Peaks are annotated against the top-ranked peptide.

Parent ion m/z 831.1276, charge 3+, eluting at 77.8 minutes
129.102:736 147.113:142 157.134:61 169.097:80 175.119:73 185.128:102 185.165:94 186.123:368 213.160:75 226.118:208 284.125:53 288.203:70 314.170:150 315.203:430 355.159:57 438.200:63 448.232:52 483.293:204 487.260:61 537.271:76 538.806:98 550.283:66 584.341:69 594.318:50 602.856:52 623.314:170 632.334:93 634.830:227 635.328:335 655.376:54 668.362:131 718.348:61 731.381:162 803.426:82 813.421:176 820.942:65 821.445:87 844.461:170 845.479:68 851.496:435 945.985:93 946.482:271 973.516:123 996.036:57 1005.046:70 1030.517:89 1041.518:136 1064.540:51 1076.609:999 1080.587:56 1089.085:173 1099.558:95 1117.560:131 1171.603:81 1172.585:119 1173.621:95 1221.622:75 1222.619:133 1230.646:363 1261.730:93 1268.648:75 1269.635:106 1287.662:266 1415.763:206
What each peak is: 147.113 y1; 315.203 y3; 483.293 y5; 584.341 y6; 655.376 y7; 851.496 y9; 1076.609 y11; 538.806 y11^2; 602.856 y12^2; 1261.730 y13; 448.232 b4; 731.381 b7; 844.461 b8; 973.516 b9; 487.260 b9^2; 1030.517 b10; 1117.560 b11; 1230.646 b12; 1287.662 b13; 1415.763 b14; 820.942 b16^2; 1005.046 b20^2; 1089.085 b22^2; 129.102 y1-H2O; 1099.558 b11-H2O; 550.283 b11-H2O^2; 635.328 b13-H2O^2; 996.036 b20-H2O^2; 1080.587 b22-NH3^2; 169.097 internal PA; 185.165 internal VI-CO; 186.123 internal GK; 213.160 internal VI; 226.118 internal PQ; 821.445 b16^2 13C
Assignment: RGFSPSVIEGSLGKPQPVATPAPAK
Certainty: 95%
Molecular formula: C112H183N31O33; Explained intensity: 69%; Bonds covered: 15 of 24; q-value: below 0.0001; Precursor neutral mass: 2490.361 Da; Residues whose order the peaks leave open: R1-S4, P5-V7, P15-Q16, P17-V18, P21-A22, P23-A24

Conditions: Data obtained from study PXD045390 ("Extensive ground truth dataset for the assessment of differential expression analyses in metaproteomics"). The digest was prepared with trypsin. Acquired on Orbitrap Exploris 480 with HCD.